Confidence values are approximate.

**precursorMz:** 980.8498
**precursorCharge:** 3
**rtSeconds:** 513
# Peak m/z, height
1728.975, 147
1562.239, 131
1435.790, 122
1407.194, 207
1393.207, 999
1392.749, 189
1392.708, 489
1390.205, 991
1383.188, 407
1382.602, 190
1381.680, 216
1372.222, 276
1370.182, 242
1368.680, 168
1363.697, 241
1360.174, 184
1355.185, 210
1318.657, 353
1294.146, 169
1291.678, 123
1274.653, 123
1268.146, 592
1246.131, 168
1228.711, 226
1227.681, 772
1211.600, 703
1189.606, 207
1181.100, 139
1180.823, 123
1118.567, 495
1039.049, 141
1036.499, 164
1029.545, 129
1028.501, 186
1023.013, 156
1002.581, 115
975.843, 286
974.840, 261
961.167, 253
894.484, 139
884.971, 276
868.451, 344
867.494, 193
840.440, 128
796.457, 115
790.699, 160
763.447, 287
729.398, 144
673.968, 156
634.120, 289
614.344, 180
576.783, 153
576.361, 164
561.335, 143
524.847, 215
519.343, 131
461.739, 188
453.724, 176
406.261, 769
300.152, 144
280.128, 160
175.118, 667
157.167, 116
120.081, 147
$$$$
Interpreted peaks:
* 120.081 = immonium F
* 175.118 = y1
* 300.152 = int(LGE)
* 406.261 = b1
* 519.343 = b2
* 576.361 = b3
* 614.344 = y12(2+)
* 763.447 = y7
* 974.840 = prec-18(3+)
* 1002.581 = y10
* 1029.545 = y20-18(2+)
* 1118.567 = y21(2+)
* 1181.100 = b20-17(2+)
* 1189.606 = b20(2+)
* 1211.600 = y23(2+)
* 1227.681 = y12
* 1268.146 = y24(2+)
* 1274.653 = b22(2+)
Top hit: (tmtpro)-TLGEC(cam)GFTSQTARPQAPATVGLAFR, very likely, 90%
PTMs: a TMTpro tag on the N-terminus and carbamidomethylation on C5 | Molecular formula: C122[13C]7H207N35[15N]2O39S | Monoisotopic mass: 2939.5248 Da | Precursor mass error: +0.9 ppm | Explained intensity: 36% | Bonds covered: 10 of 24 | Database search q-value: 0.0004 | From protein: Elongin-B (ELOB, Q15370)

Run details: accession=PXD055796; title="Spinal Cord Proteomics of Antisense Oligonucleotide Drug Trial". Sample species: Homo sapiens. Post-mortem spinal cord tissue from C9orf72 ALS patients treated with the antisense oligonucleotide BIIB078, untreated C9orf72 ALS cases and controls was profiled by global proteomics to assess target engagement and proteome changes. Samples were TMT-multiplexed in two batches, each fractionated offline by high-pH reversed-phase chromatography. Digestion enzyme: trypsin. For these measurements the instrument was Orbitrap Astral and fragmentation was done by HCD.